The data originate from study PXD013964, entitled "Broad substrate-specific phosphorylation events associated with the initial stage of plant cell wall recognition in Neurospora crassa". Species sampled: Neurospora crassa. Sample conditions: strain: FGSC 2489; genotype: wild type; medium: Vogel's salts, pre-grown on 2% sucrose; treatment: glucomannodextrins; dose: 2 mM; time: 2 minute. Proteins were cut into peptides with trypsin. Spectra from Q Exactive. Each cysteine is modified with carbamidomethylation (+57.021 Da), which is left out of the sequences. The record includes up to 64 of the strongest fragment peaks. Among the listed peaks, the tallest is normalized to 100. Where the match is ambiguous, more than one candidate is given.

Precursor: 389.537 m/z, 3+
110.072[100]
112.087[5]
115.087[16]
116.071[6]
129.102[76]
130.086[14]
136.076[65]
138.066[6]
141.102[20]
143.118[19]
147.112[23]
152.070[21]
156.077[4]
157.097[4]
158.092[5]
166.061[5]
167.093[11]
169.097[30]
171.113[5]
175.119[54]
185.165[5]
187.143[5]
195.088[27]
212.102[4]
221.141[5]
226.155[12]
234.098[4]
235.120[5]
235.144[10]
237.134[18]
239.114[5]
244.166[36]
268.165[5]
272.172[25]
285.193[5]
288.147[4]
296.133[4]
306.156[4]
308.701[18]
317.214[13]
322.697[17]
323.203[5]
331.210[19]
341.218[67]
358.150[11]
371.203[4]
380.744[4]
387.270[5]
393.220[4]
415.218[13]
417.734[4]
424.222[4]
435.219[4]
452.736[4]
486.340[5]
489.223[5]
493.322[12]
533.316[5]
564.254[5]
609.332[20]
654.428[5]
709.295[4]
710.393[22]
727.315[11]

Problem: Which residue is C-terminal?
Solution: It is lysine (K).

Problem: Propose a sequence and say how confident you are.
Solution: {"VYGHTGPNPPK": "99%"}

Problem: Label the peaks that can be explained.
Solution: 147.112 [y1], 244.166 [y2], 341.218 [y3], 171.113 [y3^2], 609.332 [y6], 710.393 [y7], 424.222 [y8^2], 452.736 [y9^2], 129.102 [y1-H2O], 130.086 [y1-NH3], 226.155 [y2-H2O], 415.218 [y8-H2O^2], 235.144 [a2], 296.133 [int(GHT)], 358.150 [int(YGH)], 110.072 [imm(H)], 136.076 [imm(Y)]

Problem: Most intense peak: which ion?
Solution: For m/z 110.072, the assignment is imm(H): the immonium ion of histidine.